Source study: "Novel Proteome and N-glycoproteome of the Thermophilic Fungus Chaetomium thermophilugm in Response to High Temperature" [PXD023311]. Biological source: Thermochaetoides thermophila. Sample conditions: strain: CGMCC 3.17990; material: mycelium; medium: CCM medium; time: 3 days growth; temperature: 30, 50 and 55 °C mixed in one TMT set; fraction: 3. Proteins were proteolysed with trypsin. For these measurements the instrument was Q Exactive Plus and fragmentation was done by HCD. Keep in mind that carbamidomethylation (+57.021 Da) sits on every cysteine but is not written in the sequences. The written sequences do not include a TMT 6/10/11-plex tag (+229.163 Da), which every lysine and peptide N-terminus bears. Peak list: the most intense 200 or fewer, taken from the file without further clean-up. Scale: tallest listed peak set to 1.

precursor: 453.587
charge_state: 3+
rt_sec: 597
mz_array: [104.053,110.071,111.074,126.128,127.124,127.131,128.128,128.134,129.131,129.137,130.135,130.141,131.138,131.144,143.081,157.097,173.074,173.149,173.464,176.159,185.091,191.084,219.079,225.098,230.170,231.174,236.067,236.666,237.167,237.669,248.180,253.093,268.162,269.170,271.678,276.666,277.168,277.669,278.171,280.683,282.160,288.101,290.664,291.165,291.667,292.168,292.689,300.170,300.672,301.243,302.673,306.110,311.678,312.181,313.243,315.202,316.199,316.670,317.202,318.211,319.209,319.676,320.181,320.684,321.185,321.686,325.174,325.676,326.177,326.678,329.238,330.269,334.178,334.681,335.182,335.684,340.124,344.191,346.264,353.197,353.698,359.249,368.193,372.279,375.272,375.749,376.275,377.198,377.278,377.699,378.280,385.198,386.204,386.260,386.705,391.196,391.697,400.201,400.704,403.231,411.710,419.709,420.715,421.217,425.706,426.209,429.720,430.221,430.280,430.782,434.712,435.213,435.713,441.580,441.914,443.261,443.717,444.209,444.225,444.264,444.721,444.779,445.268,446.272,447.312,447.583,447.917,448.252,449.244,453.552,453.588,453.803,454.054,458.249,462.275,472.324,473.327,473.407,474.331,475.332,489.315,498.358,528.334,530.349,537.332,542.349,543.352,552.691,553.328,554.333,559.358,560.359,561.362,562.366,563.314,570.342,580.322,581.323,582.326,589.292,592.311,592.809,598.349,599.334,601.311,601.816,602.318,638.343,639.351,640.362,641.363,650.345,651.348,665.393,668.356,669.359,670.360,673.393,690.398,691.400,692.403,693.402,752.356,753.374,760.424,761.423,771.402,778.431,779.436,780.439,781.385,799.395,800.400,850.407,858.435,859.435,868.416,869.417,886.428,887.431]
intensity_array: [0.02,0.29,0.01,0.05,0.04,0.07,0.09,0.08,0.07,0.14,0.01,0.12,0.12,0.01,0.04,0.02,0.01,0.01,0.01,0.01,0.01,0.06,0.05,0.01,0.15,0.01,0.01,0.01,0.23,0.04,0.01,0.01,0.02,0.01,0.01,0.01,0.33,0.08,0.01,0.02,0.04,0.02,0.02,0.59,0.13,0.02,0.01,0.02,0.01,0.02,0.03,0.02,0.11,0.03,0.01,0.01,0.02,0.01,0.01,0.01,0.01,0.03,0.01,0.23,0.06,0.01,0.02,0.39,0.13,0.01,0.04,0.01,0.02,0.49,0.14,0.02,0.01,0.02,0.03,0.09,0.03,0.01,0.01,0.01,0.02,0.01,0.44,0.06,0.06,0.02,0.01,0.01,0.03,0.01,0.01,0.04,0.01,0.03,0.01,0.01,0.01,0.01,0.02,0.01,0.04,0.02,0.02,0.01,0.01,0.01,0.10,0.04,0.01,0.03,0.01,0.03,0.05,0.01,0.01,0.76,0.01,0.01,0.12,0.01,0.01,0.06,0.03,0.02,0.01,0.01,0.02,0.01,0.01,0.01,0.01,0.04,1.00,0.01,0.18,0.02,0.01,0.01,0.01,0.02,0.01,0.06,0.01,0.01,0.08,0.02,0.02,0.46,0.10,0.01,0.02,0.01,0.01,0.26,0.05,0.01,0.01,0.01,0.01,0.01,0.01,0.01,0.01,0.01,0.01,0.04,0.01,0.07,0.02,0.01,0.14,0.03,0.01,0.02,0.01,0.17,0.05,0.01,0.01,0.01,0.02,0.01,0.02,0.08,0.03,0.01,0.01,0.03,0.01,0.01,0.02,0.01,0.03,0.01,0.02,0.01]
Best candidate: VDHSMSPK, 0.99
Molecular formula: C53[13C]8H101N13[15N]2O17S
Theoretical neutral mass: 1357.7430 Da
Bonds covered: 7 of 7
Protein match: Formyltetrahydrofolate deformylase-like protein (CTHT_0010500, G0S0M1)
Order not shown by the fragments: none
Ions assigned:
| m/z | ion |
|---|---|
| 376.275 | y1 |
| 473.327 | y2 |
| 237.167 | y2++ |
| 560.359 | y3 |
| 280.683 | y3++ |
| 691.400 | y4 |
| 778.431 | y5 |
| 458.249 | y6++ |
| 329.238 | b1 |
| 444.264 | b2 |
| 581.323 | b3 |
| 291.165 | b3++ |
| 668.356 | b4 |
| 334.681 | b4++ |
| 799.395 | b5 |
| 400.201 | b5++ |
| 886.428 | b6 |
| 443.717 | b6++ |
| 359.249 | y1-NH3 |
| 542.349 | y3-H2O |
| 271.678 | y3-H2O++ |
| 673.393 | y4-H2O |
| 760.424 | y5-H2O |
| 449.244 | y6-H2O++ |
| 563.314 | b3-H2O |
| 282.160 | b3-H2O++ |
| 650.345 | b4-H2O |
| 325.676 | b4-H2O++ |
| 781.385 | b5-H2O |
| 391.196 | b5-H2O++ |
| 868.416 | b6-H2O |
| 434.712 | b6-H2O++ |
| 301.243 | a1 |
| 553.328 | a3 |
| 640.362 | a4 |
| 771.402 | a5 |
| 858.435 | a6 |
| 447.583 | precursor-H2O+++ |
| 453.588 | precursor+++ |
| 157.097 | int(SP-CO) |
| 185.091 | int(SP) |
| 191.084 | int(SM-CO) |
| 219.079 | int(SM) |
| 225.098 | int(HS) |
| 253.093 | int(DH) |
| 288.101 | int(SMS-H2O) |
| 306.110 | int(SMS) |
| 340.124 | int(DHS) |
| 104.053 | immonium M |
| 110.071 | immonium H |
| 230.170 | whole tag |
| 126.128 | reporter |
| 127.124 | reporter |
| 127.131 | reporter |
| 128.128 | reporter |
| 128.134 | reporter |
| 129.131 | reporter |
| 129.137 | reporter |
| 130.135 | reporter |
| 130.141 | reporter |
| 131.138 | reporter |
| 131.144 | reporter |
| 111.074 | immonium H M+1 |
| 231.174 | whole tag M+1 |
| 237.669 | y2++ M+1 |
| 291.667 | b3++ M+1 |
| 292.168 | b3++ M+2 |
| 326.177 | b4-H2O++ M+1 |
| 326.678 | b4-H2O++ M+2 |
| 335.182 | b4++ M+1 |
| 335.684 | b4++ M+2 |
| 377.278 | y1 M+1 |
| 378.280 | y1 M+2 |
| 391.697 | b5-H2O++ M+1 |
| 400.704 | b5++ M+1 |
| 435.213 | b6-H2O++ M+1 |
| 435.713 | b6-H2O++ M+2 |
| 445.268 | b2 M+1 |
| 446.272 | b2 M+2 |
| 447.917 | precursor-H2O+++ M+1 |
| 448.252 | precursor-H2O+++ M+2 |
| 474.331 | y2 M+1 |
| 475.332 | y2 M+2 |
| 543.352 | y3-H2O M+1 |
| 554.333 | a3 M+1 |
| 561.362 | y3 M+1 |
| 562.366 | y3 M+2 |
| 582.326 | b3 M+1 |
| 641.363 | a4 M+1 |
| 651.348 | b4-H2O M+1 |
| 669.359 | b4 M+1 |
| 670.360 | b4 M+2 |
| 692.403 | y4 M+1 |
| 693.402 | y4 M+2 |
| 761.423 | y5-H2O M+1 |
| 779.436 | y5 M+1 |
| 780.439 | y5 M+2 |
| 800.400 | b5 M+1 |
| 859.435 | a6 M+1 |
| 869.417 | b6-H2O M+1 |
| 887.431 | b6 M+1 |